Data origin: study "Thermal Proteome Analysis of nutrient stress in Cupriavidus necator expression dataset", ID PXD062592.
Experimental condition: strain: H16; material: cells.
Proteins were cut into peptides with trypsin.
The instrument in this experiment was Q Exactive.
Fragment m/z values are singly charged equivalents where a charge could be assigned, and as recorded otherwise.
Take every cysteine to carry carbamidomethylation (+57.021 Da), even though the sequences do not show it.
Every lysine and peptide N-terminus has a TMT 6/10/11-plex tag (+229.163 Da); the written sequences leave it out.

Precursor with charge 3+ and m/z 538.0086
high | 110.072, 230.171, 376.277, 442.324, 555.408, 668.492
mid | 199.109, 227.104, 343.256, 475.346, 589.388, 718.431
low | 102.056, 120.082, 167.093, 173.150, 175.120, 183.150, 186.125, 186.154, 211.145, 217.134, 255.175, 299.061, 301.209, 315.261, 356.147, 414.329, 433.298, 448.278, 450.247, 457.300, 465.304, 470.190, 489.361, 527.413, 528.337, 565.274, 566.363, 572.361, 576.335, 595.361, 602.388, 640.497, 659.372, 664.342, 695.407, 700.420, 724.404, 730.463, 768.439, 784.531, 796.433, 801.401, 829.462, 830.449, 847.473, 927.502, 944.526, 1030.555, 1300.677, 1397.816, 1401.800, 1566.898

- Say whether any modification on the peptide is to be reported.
  None to report.

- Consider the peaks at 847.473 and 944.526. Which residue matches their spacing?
  Gap 97.053: proline (P), residue mass 97.053.

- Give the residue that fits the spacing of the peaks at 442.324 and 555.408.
  Gap of 113.084 observed, consistent with residue mass 113.084 for leucine or isoleucine (L/I).

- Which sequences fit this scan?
  LVLIPEENVK
Est. probability: 99%
Lower-ranked matches: none found

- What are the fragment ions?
  102.06	imm. E
183.15	IP-CO internal
199.11	PE-CO internal
211.15	IP internal
227.10	PE internal
230.17	tag ion
315.26	a1
343.26	b1
356.15	PEE internal
376.28	y1
414.33	a2
442.32	b2
470.19	PEEN internal
475.35	y2
527.41	a3
555.41	b3
572.36	y3-NH3
589.39	y3
640.50	a4
668.49	b4
700.42	y4-H2O
718.43	y4
829.46	y5-H2O
830.45	y5-NH3
847.47	y5
927.50	y6-NH3
944.53	y6

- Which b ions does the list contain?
  b1, b2, b3 and b4.

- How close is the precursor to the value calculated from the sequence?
  Theoretical m/z = 538.0077, thus error = +1.7 ppm.